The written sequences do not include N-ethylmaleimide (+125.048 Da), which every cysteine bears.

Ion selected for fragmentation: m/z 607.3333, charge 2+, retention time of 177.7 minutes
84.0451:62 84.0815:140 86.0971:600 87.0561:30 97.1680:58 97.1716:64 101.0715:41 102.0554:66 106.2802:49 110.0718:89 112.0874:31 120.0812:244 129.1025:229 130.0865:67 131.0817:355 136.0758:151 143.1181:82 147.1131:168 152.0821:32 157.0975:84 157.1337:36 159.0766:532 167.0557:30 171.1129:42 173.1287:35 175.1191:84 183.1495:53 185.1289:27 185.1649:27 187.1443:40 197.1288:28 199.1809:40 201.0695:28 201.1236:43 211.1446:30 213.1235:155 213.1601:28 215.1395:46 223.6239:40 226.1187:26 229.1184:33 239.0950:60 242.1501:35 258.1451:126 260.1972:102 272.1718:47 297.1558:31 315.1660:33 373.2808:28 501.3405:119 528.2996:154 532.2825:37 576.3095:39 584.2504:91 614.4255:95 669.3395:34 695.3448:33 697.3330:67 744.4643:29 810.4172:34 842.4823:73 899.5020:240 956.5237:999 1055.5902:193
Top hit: SAVGGCLGAILK (99%)
Modified residues: only the fixed ones; Elemental formula: C53H92N14O16S; Calculated monoisotopic mass: 1212.6536 Da; Error: -1.3 ppm; Matched intensity: 68%; Bonds covered: 9 of 11; Protein: Lethal (3) 80Fj, isoform A (l(3)80Fj, Q7PLL6); Location: 2403-2414; Precursor neutral mass: 1212.652 Da; Order not shown by the fragments: S1-A2, G8-A9
Fragment ions:
147.1131  y1
260.1972  y2
373.2808  y3
501.3405  y5
614.4255  y6
842.4823  y7
899.5020  y8
956.5237  y9
1055.5902  y10
528.2996  y10²⁺
159.0766  b2
258.1451  b3
315.1660  b4
129.1025  y1-H2O
130.0865  y1-NH3
297.1558  b4-H2O
131.0817  a2
143.1181  internal AV-CO
157.0975  internal VG
157.1337  internal AI-CO
171.1129  internal AV
185.1289  internal AI
242.1501  internal LGA
84.0815  imm. K-NH3
86.0971  imm. L/I

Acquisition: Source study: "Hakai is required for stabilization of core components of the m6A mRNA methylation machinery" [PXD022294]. The sample derives from Drosophila melanogaster. Recorded for this sample: strain: S2R+; material: cells; genotype: control knockdown (lacZ dsRNA). The digestion used trypsin. Instrument and fragmentation method: Q Exactive Plus, HCD.